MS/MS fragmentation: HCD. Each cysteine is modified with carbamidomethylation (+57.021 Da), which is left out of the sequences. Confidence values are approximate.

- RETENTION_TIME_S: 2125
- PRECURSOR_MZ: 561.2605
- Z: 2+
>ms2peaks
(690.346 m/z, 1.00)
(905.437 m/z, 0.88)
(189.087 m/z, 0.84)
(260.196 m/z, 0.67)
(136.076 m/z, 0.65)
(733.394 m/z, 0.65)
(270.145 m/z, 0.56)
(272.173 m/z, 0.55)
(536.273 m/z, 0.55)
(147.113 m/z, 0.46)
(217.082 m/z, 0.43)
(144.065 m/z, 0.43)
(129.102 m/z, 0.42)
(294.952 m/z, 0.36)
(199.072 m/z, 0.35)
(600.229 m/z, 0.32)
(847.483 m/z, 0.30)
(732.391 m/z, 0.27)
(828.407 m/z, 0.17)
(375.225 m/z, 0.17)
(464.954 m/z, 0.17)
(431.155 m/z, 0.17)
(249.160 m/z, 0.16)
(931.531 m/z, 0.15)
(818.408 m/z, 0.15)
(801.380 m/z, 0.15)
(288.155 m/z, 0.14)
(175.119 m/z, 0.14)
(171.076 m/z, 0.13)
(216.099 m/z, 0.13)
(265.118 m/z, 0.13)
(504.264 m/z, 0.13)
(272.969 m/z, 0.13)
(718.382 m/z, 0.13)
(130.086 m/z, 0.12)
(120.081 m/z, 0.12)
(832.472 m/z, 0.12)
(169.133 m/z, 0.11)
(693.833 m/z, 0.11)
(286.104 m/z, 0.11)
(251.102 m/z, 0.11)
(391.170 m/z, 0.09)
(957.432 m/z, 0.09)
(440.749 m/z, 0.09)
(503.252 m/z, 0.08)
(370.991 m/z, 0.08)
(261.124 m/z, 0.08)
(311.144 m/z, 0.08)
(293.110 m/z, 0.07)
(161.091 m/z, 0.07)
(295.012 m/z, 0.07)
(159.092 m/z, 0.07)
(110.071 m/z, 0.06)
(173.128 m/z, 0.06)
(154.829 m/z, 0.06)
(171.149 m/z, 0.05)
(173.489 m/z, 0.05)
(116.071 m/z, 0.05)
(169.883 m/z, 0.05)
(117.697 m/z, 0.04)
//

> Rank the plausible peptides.
DTSQWEDIK
Posterior probability: 99%

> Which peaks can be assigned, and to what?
[(129.10, "y1-H2O"), (130.09, "y1-NH3"), (147.11, "y1"), (159.09, "imm W"), (189.09, "a2"), (199.07, "b2-H2O"), (217.08, "b2"), (260.20, "y2"), (286.10, "b3-H2O"), (375.23, "y3"), (431.16, "int. WED"), (504.26, "y4"), (690.35, "y5"), (801.38, "y6-NH3"), (818.41, "y6"), (905.44, "y7")]

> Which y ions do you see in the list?
y1, y2, y3, y4, y5, y6 and y7.

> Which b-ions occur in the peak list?
b2.